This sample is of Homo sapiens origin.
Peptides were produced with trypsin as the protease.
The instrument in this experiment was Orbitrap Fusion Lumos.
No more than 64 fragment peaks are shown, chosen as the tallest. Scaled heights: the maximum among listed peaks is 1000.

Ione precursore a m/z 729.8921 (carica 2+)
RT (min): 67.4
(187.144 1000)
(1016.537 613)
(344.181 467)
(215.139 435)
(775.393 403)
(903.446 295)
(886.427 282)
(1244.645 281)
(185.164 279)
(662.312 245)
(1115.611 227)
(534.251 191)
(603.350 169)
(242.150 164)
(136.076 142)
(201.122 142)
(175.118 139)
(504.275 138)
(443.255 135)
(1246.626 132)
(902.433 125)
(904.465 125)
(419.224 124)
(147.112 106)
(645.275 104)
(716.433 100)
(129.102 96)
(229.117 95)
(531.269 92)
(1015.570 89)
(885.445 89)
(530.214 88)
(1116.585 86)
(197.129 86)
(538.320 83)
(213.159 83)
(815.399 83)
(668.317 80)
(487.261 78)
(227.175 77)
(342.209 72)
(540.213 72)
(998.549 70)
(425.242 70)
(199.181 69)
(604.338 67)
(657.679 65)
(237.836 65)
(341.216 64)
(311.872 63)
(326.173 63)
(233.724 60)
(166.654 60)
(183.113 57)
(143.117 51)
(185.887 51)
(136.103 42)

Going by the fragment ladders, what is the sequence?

At charge 2+, a precursor m/z of 729.8921 gives a neutral mass of 1457.770 Da.

y ions: C-terminus first, starting mass water plus a proton (19.018):
y1 147.112: +128.094 = K
y(n) 419.224: +272.112 = residues not identified by this step
y(n) 534.251: +115.027 = D
y(n) 662.312: +128.061 = Q
y(n) 775.393: +113.081 = L/I
y(n) 903.446: +128.053 = Q
y(n) 1016.537: +113.091 = L/I
y(n) 1115.611: +99.074 = V
y(n) 1244.645: +129.034 = E
Beyond the last y ion, up to the whole peptide (MH+): 214.13 = a gap that could be L/I + T

The b series goes from the N-terminus, and its starting value is a proton (1.007):
b2 215.139: +214.132 = a gap that could be L/I + T
b3 344.181: +129.042 = E

Together the steps give <214.132>EVLQLQD<272.112>K, with each open stretch written as its mass. L stands for leucine or isoleucine, which have the same mass.

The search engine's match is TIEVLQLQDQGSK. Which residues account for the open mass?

214.132: TI, 214.132 by calculation
272.112: QGS, 272.112 by calculation
Its calculated mass is 1457.773 Da, and the precursor gives 1457.770.

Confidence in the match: secure
Annotated peaks: 129.10 y1-H2O+; 147.11 y1+; 185.16 int VL-CO; 187.14 a2+; 197.13 b2-H2O+; 201.12 int EV-CO; 213.16 int VL; 215.14 b2+; 229.12 int EV; 242.15 int LQ; 326.17 b3-H2O+; 341.22 int VLQ; 344.18 b3+; 419.22 y4+; 425.24 b4-H2O+; 534.25 y5+; 538.32 b5-H2O+; 662.31 y6+; 775.39 y7+; 885.45 y8-H2O+; 886.43 y8-NH3+; 903.45 y8+; 1016.54 y9+; 1115.61 y10+; 1244.65 y11+